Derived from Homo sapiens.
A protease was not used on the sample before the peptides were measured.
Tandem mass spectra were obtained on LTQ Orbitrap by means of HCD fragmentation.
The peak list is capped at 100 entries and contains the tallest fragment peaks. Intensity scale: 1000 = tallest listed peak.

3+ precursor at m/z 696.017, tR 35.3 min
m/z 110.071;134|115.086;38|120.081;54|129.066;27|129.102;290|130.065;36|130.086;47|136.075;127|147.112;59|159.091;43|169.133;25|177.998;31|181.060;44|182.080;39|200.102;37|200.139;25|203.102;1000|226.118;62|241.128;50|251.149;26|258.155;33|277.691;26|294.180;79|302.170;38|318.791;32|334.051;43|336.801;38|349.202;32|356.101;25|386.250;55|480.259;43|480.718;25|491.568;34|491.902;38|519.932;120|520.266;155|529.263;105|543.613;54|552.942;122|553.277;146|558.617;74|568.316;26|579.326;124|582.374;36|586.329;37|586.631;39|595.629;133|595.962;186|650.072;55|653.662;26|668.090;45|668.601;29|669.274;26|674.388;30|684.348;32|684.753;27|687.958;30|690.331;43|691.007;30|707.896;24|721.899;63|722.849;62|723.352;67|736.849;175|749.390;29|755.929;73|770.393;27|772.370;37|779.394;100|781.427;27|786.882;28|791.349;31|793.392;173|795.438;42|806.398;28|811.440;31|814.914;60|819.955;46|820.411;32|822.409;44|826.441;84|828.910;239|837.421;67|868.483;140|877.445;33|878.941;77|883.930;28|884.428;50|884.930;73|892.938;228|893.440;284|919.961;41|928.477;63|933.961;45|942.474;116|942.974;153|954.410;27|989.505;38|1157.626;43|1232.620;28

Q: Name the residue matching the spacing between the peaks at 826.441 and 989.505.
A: The interval measures 163.064 and matches tyrosine (Y), residue mass 163.063.

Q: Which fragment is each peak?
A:
mz,ion
203.102,y2
302.170,y3
258.155,b2
386.250,b3
582.374,b5
349.202,b6(2+)
826.441,b7
989.505,b8
1232.620,b10
736.849,b12(2+)
793.392,b13(2+)
828.910,b14(2+)
892.938,b15(2+)
942.474,b16(2+)
241.128,b2-17
883.930,b15-18(2+)
884.428,b15-17(2+)
933.961,b16-17(2+)
356.101,DCH internal
110.071,immonium H
136.075,immonium Y
884.930,b15-17(2+) iso1
893.440,b15(2+) iso1
942.974,b16(2+) iso1

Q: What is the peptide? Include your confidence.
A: TRKPVDEYKDCHLAQVPS
Chance of being right: 99%

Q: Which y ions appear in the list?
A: y2 and y3.